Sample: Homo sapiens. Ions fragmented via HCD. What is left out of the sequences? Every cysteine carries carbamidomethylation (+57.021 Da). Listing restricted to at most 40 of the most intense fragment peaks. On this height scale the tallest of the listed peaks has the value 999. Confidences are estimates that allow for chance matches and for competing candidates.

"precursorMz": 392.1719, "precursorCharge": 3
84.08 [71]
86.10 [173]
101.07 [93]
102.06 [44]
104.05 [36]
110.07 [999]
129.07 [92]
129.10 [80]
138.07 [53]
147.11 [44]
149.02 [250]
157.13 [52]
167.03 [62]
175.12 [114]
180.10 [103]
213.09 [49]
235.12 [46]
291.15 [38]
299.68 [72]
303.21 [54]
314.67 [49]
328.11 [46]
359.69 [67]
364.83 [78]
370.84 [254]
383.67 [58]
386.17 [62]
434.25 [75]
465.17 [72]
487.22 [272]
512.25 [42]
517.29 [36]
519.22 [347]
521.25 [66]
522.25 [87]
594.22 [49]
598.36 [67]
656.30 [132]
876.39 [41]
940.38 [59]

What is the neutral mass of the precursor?
1173.494 Da, found by subtracting 1.00728 from the m/z and multiplying the difference by 3.

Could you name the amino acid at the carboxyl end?
Arginine (R).

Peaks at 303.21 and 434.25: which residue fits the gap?
Gap: 131.04 | Match: methionine (M) | Residue mass: 131.04

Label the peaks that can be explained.
y1 at 175.12; y2 at 303.21; y3 at 434.25; y4++ at 291.15; y7 at 940.38; y8++ at 519.22; b2 at 235.12; b4 at 465.17; b5 at 594.22; y4-CH4SO at 517.29; y7-CH4SO at 876.39; y8-CH4SO++ at 487.22; parent-CH4SO+++ at 370.84; parent-H2O+++ at 386.17; internal-PD at 213.09; internal-PDD at 328.11; imm K-NH3 at 84.08; imm E at 102.06; imm M at 104.05; imm H at 110.07

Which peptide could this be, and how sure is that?
HPDDEM[+15.9949]MKR
Confidence in the match: fairly high
Could also be: HPDDEMM[+15.9949]KR - very low

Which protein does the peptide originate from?
Cartilage-associated protein (CRTAP, O75718), residues 175 to 183.

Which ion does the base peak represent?
The ion imm H accounts for m/z 110.07: the immonium ion of histidine.

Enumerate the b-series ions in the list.
b2, b4 and b5.

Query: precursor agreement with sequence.
Calculation gives m/z 392.1708, hence an error of +2.7 ppm.